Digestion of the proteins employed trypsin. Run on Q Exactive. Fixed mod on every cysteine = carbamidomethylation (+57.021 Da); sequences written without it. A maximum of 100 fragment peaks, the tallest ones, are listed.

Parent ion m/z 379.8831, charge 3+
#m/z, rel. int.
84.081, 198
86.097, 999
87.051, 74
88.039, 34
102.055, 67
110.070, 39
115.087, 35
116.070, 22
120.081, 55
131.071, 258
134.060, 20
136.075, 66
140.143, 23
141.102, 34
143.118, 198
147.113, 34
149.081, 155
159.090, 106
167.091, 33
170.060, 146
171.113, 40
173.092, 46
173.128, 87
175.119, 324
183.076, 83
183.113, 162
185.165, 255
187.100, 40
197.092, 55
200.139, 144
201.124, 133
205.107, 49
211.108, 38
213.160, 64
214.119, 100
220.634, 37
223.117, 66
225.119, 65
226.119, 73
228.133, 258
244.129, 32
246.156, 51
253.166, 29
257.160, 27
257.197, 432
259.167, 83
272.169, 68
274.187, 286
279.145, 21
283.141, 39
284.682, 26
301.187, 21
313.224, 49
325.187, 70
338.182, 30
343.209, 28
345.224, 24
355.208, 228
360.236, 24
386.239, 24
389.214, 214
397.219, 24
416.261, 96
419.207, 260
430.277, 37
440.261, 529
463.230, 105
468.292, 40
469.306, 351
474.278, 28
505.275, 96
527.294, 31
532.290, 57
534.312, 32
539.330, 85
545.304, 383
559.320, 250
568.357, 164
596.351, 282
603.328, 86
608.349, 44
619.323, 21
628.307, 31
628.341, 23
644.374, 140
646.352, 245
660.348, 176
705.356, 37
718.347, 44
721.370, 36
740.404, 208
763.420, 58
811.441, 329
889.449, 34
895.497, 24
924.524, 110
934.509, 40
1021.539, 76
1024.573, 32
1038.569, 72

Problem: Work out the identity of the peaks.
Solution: 175.119 -> y1; 272.169 -> y2; 343.209 -> y3; 440.261 -> y4; 220.634 -> y4++; 568.357 -> y5; 284.682 -> y5++; 740.404 -> y7; 811.441 -> y8; 924.524 -> y9; 1038.569 -> y10; 214.119 -> b2; 397.219 -> y8-H2O++; 1021.539 -> y10-NH3; 197.092 -> b2-NH3; 389.214 -> b8-H2O++; 84.081 -> K-NH3 immonium; 86.097 -> L/I immonium; 88.039 -> D immonium

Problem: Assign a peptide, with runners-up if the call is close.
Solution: VNLAGDKPAPR
Certainty: near certain
Close rivals: -

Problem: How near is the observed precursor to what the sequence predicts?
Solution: Theory gives m/z 379.8840; the error is then -2.4 ppm.

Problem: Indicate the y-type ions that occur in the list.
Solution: y1, y2, y3, y4, y5, y7, y8, y9 and y10.